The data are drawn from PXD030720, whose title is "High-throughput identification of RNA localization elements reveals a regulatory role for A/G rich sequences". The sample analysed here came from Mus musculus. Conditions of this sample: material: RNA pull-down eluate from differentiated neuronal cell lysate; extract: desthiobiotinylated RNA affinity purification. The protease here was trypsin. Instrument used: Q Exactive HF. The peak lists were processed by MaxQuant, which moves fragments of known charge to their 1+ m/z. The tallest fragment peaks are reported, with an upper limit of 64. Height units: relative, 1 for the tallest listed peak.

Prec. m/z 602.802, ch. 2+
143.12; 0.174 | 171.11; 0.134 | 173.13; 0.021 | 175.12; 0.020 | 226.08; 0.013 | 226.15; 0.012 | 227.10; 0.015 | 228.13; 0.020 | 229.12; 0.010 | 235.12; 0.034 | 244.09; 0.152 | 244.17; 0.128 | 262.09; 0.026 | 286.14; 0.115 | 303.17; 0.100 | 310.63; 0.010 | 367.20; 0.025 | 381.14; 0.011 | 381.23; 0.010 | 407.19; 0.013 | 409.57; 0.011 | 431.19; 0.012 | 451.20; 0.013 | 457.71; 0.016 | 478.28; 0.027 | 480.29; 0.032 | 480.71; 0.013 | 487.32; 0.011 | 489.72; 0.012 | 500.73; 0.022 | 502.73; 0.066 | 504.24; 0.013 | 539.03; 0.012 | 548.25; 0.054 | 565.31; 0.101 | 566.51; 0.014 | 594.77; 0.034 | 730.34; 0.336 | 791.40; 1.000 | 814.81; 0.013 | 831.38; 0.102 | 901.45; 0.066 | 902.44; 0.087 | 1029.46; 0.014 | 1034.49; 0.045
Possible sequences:
* GLDQPESPHPK [confident, 99%]
Modified residues: none; Chemical formula: C52H81N15O18; Theoretical neutral mass: 1203.5884 Da; Bond coverage: 7 of 10; Precursor neutral mass: 1203.589 Da; Order not fixed by the main ion series: G1-L2, P5-E6, P10-K11
Marked peaks:
791.40,y7
143.12,a2
244.09,internal-DQ
171.11,b2
244.17,y2
286.14,b3
565.31,y5
902.44,y8-NH3
901.45,y8-H2O
548.25,internal-PESPH
1034.49,y9
235.12,internal-PH
478.28,y4
227.10,internal-PE
226.15,y2-H2O
229.12,internal-LD
381.23,y3